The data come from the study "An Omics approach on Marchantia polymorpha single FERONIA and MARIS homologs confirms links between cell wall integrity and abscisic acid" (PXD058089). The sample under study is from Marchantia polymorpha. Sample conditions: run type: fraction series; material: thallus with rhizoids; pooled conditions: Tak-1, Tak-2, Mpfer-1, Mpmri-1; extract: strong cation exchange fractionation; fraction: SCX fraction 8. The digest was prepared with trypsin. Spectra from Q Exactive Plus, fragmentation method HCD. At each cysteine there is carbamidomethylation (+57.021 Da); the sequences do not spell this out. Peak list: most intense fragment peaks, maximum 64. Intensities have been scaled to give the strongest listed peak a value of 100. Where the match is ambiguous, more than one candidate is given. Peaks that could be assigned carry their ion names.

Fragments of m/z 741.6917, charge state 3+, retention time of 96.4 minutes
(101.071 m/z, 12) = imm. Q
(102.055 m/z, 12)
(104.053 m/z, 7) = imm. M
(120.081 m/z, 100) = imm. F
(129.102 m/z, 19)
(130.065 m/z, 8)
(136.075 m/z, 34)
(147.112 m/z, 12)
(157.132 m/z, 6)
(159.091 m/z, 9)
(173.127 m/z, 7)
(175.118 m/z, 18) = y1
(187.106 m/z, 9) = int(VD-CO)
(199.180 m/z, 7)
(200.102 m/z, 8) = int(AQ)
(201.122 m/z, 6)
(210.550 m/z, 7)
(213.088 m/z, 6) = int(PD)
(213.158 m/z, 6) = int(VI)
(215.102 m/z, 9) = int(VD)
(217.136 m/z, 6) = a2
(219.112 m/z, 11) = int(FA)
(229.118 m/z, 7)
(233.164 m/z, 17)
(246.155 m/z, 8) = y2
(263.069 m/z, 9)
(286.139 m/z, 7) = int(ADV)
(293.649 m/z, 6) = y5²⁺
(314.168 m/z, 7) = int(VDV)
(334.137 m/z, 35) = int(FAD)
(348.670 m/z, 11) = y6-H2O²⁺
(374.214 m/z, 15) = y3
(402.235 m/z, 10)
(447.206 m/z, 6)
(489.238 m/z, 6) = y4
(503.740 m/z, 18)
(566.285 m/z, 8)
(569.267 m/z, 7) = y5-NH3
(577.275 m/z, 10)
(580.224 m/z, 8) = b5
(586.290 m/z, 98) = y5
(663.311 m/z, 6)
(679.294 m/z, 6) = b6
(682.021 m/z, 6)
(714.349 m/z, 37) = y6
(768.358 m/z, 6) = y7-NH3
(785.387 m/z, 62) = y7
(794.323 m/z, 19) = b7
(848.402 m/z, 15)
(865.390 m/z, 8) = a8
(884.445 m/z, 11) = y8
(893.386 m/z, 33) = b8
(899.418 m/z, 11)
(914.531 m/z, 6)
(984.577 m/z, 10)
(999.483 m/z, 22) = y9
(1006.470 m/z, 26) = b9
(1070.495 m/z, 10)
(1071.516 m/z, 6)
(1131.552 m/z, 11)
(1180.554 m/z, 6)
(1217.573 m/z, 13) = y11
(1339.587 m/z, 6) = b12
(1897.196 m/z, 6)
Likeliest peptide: MLM(ox)GMVDVIFADVAQPDQAR 0.35; else M(ox)LMGMVDVIFADVAQPDQAR 0.30; else MLMGM(ox)VDVIFADVAQPDQAR 0.30
Source protein: rRNA 2'-O-methyltransferase fibrillarin (AXG93_3256s1430, A0A176VMA2); Residues: 214-233; Taxon: Marchantia polymorpha; Neutral mass: 2222.053 Da